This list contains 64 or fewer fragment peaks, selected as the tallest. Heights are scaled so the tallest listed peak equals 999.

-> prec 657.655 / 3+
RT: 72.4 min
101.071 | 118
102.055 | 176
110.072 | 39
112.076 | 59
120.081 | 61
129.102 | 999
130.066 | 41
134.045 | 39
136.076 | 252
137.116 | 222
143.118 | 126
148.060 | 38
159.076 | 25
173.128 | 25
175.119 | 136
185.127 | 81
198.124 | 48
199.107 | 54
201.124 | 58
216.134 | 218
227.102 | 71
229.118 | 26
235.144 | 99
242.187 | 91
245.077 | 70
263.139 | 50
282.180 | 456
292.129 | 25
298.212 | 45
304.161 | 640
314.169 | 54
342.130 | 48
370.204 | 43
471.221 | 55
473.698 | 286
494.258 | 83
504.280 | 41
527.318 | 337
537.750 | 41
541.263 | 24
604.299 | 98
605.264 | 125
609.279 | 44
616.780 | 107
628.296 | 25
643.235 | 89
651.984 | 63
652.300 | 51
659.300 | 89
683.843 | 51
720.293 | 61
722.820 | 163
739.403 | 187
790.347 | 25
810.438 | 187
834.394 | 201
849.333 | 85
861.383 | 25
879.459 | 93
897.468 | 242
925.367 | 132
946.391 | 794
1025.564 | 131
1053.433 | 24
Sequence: KIK[+42.0106]DPDASKPEDWDER
Probability: 0.60
Close rivals: [+42.0106]-KIKDPDASKPEDWDER 0.40
From protein: Calreticulin (CALR, P27797)
Species: Homo sapiens
Precursor neutral mass: 1969.943 Da
Peak labels (best match): 102.055 is immonium E, 143.118 is immonium K(ac), 159.076 is internal AS, 175.119 is y1, 198.124 is internal SK-H2O, 199.107 is internal PE-CO, 216.134 is internal SK, 227.102 is internal PE, 242.187 is b2, 245.077 is internal ED, 304.161 is y2, 342.130 is internal PED, 370.204 is b6++, 473.698 is y7++, 504.280 is b9-H2O++, 527.318 is b4, 537.750 is y8++, 605.264 is y4, 616.780 is y10++, 643.235 is internal PEDWD, 651.984 is parent-NH3+++, 683.843 is b12++, 720.293 is y5, 722.820 is y12++, 739.403 is b6, 810.438 is b7, 834.394 is b14++, 849.333 is y6, 879.459 is b8-H2O, 897.468 is b8, 946.391 is y7, 1025.564 is b9

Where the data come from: organism=Homo sapiens. Conditions of this sample: material: prostate tissue (FFPE radical prostatectomy); extract: whole cell protein extract, SAX fractionated; method: Super-SILAC spike-in reference, Q Exactive. Proteins were subjected to digestion with trypsin. Fragmentation method: HCD.